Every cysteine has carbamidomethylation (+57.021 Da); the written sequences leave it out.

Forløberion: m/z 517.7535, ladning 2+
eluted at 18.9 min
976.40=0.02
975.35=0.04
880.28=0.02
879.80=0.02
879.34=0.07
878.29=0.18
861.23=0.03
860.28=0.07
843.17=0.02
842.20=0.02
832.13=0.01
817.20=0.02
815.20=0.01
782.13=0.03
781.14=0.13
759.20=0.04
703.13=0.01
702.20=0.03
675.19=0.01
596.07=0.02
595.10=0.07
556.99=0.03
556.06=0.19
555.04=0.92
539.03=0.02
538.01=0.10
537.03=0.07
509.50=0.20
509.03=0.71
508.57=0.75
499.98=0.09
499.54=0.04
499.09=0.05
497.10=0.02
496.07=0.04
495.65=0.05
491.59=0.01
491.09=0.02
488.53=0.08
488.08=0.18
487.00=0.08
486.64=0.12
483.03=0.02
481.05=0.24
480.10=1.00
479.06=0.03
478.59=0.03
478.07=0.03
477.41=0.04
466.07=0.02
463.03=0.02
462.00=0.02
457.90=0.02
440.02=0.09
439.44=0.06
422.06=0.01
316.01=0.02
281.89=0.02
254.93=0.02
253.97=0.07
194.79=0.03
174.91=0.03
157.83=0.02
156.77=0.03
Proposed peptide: RPGEDFGTR
Posterior probability: 99%
PTMs: none; Theoretical neutral mass: 1033.4941 Da; Explained intensity: 64%; Bonds covered: 7 of 8; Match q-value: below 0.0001; Precursor neutral mass: 1033.492 Da; Order taken from the database: G3-E4
Labelled peaks:
174.91	y1
480.10	y4
595.10	y5
781.14	y7
878.29	y8
253.97	b2
440.02	b4
555.04	b5
702.20	b6
759.20	b7
463.03	y4-17
422.06	b4-18
537.03	b5-18
538.01	b5-17
842.20	b8-18
508.57	precursor-18(2+)
481.05	y4 13C
539.03	b5-17 13C
556.06	b5 13C
596.07	y5 13C
703.13	b6 13C
782.13	y7 13C
879.34	y8 13C

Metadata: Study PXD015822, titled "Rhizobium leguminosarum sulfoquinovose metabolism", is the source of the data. Material from Rhizobium cf. leguminosarum was analysed. Experimental condition: material: whole cell lysate; treatment: sulfoquinovose. Proteolysis: trypsin. The instrument in this experiment was LTQ Orbitrap Elite; ions were fragmented by CID. Expect fragment mass errors of up to 0.5 m/z.